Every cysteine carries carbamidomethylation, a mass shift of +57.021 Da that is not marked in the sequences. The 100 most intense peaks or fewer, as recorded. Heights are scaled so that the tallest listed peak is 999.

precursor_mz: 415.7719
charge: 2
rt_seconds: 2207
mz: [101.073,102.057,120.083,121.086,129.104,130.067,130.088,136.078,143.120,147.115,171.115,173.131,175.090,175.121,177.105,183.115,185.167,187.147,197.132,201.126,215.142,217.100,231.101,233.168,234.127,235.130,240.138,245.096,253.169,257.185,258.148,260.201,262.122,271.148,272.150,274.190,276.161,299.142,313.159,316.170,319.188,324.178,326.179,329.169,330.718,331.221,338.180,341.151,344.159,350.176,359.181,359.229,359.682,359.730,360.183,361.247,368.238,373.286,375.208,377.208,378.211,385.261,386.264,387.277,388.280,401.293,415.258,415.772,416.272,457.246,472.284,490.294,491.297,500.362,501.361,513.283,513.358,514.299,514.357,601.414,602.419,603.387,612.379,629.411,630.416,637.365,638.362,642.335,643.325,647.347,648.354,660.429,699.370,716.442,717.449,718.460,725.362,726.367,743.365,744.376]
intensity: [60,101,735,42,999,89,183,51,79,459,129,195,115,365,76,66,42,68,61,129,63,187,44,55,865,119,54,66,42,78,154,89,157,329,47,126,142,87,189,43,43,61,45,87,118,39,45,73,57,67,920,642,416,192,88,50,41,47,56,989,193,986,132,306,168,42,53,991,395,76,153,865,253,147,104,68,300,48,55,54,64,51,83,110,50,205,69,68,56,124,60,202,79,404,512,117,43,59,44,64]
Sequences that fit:
  LGFKPIR, probability 0.99
Modifications: none
Chemical formula: C40H67N11O8
Mass error: +14.2 ppm
Matched intensity: 32%
Species: Carnobacterium maltaromaticum
Measured neutral mass: 829.529 Da
Order taken from the database: P5-I6
Peaks accounted for: 120.083 [F immonium] | 121.086 [F immonium iso1] | 143.120 [a2] | 171.115 [b2] | 175.121 [y1] | 257.185 [y4^2+] | 330.718 [y5^2+] | 331.221 [y5^2+ iso1] | 359.229 [y6^2+] | 359.730 [y6^2+ iso1] | 368.238 [y3-NH3] | 385.261 [y3] | 386.264 [y3 iso1] | 415.772 [prec^2+] | 416.272 [prec^2+ iso1] | 513.358 [y4] | 514.357 [y4 iso1] | 660.429 [y5] | 717.449 [y6]
Probable second peptide in the scan: IRNEETILVR (3+, m/z 414.92): 274.190 [y2] | 387.277 [y3] | 500.362 [y4] | 513.283 [b4] | 601.414 [y5]

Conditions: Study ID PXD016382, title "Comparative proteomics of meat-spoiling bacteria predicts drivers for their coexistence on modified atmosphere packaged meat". Recorded for this sample: material: bacterial cells; medium: meat simulation medium; time: exponential growth phase. Proteolysis: trypsin. MS instrument: Q Exactive HF-X | fragmentation: HCD.